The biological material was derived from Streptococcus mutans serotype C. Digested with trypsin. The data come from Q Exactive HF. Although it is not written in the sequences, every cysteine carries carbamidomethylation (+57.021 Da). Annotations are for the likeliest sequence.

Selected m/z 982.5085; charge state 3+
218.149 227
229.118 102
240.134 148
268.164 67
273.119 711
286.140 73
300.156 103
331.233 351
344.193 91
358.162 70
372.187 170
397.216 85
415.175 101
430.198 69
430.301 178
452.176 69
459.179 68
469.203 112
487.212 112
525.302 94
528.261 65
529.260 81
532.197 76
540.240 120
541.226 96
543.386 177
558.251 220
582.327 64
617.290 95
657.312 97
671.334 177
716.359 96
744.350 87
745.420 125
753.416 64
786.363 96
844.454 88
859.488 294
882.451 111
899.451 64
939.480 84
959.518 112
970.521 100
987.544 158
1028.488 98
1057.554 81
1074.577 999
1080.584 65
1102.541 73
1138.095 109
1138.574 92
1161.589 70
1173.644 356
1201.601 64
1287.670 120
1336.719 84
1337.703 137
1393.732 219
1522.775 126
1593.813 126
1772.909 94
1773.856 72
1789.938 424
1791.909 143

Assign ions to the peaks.
m/z 218.149: y2+
m/z 331.233: y3+
m/z 430.301: y4+
m/z 543.386: y5+
m/z 859.488: y8+
m/z 987.544: y9+
m/z 1074.577: y10+
m/z 1173.644: y11+
m/z 1336.719: y12+
m/z 1393.732: y13+
m/z 1522.775: y14+
m/z 1593.813: y15+
m/z 1789.938: y17+
m/z 959.518: y18++
m/z 1080.584: y20++
m/z 1138.095: y21++
m/z 1287.670: y24++
m/z 273.119: b3+
m/z 372.187: b4+
m/z 487.212: b5+
m/z 558.251: b6+
m/z 671.334: b7+
m/z 786.363: b8+
m/z 899.451: b9+
m/z 1028.488: b10+
m/z 970.521: y9-NH3+
m/z 1057.554: y10-NH3+
m/z 1772.909: y17-NH3+
m/z 469.203: b5-H2O+
m/z 540.240: b6-H2O+
m/z 541.226: b6-NH3+
m/z 1138.574: b11-H2O+
m/z 344.193: a4+
m/z 229.118: internal ID
m/z 268.164: internal PVA
m/z 286.140: internal VDA
m/z 300.156: internal DAI
m/z 358.162: internal DLE
m/z 617.290: internal PVAEGY

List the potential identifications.
SGQVDAIDLEKPVAEGYVSQNSDLVLAK, very high, 99%

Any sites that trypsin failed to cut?
It has none.

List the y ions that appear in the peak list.
y2, y3, y4, y5, y8, y9, y10, y11, y12, y13, y14, y15, y17, y18, y20, y21 and y24.